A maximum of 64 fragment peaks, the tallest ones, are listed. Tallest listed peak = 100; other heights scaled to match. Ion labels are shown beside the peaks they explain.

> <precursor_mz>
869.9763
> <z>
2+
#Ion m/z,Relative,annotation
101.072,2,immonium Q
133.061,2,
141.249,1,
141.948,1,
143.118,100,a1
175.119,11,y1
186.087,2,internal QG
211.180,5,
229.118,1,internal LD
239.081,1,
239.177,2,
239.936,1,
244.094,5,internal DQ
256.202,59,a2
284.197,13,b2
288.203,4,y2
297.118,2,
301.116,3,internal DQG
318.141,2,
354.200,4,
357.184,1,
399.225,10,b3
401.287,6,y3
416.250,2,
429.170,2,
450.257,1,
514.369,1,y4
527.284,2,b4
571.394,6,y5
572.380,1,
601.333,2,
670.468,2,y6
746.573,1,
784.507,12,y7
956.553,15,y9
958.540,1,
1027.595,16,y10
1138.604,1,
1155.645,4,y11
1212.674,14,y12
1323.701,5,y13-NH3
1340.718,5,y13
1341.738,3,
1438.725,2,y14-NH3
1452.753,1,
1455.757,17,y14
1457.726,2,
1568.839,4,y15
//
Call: [Carbamidomethyl]-LLDQGQAGDNVGLLLR
Certainty: likely
Precursor neutral mass: 1737.938 Da

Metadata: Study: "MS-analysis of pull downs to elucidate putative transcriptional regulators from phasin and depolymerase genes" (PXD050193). Material from Cupriavidus necator H16 was analysed. Experimental condition: strain: Re2058/pCB113 (derived from H16); material: promoter pull-down eluate from crude protein extract; medium: mineral salts medium with canola oil and urea; treatment: promoter DNA pull-down. Proteins were cut into peptides with trypsin. Instrument: Q Exactive HF. Peaks come from MaxQuant's processed lists, in which most multiply charged fragments are given as 1+.